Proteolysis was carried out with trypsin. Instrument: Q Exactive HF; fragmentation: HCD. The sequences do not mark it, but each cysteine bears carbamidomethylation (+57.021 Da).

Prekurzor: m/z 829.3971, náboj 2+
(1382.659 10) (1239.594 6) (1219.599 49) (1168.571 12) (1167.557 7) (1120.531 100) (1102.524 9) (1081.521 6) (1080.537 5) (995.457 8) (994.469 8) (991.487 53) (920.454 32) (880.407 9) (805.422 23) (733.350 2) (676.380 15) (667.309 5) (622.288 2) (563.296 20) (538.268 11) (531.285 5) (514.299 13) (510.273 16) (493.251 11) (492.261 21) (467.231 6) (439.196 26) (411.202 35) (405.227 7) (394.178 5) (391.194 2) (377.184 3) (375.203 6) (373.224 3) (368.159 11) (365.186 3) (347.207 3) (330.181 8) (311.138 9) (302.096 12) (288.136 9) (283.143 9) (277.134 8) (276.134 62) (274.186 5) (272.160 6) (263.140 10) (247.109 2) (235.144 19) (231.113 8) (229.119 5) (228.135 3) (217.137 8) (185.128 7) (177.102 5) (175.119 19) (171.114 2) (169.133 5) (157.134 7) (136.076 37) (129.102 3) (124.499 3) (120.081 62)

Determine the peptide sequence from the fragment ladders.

Converting the precursor at m/z 829.3971 (2+) to neutral mass gives 1656.780 Da.

y ions, from the C-terminus, starting at water plus a proton (19.018):
y1 175.119: +156.101 = R
y2 274.186: +99.067 = V
y3 405.227: +131.041 = M
y4 492.261: +87.034 = S
y5 563.296: +71.035 = A
y6 676.380: +113.084 = L/I
y7 805.422: +129.042 = E
y8 920.454: +115.032 = D
y9 991.487: +71.033 = A
y10 1120.531: +129.044 = E
y11 1219.599: +99.068 = V
y12 1382.659: +163.060 = Y
Delta mass, final y ion to intact peptide (MH+): 275.13 = a gap (could be F + Q, or K + M(+15.99), in either order)

b series, read from the N-terminus, starting from a proton (1.007):
b 276.134: +275.127 = a gap (could be F + Q, or K + M(+15.99), in either order)
b 439.196: +163.062 = Y
b 538.268: +99.072 = V
b 667.309: +129.041 = E

The steps fix [gap 275.127]YVEADELASMVR, where a mass stands for residues that they leave open. L = Leu or Ile.

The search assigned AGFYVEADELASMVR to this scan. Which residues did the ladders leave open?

AGF accounts for the 275.127 gap (calc. 275.127).
Its calculated mass is 1656.782 Da, and the precursor gives 1656.780.

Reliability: 99%
Assignments:
imm(F)	120.081
imm(Y)	136.076
internal LA-CO	157.134
y1	175.119
internal LA	185.128
internal VE	229.119
internal YV-CO	235.144
internal YV	263.140
internal LAS	272.160
y2	274.186
b3	276.134
internal FY-CO	283.143
internal FY	311.138
internal GFY	368.159
y3	405.227
a4	411.202
b4	439.196
internal GFYV	467.231
y4	492.261
a5	510.273
b5	538.268
y5	563.296
b6	667.309
y6	676.380
y7	805.422
y8	920.454
y9	991.487
y10-H2O	1102.524
y10	1120.531
y11	1219.599
y12	1382.659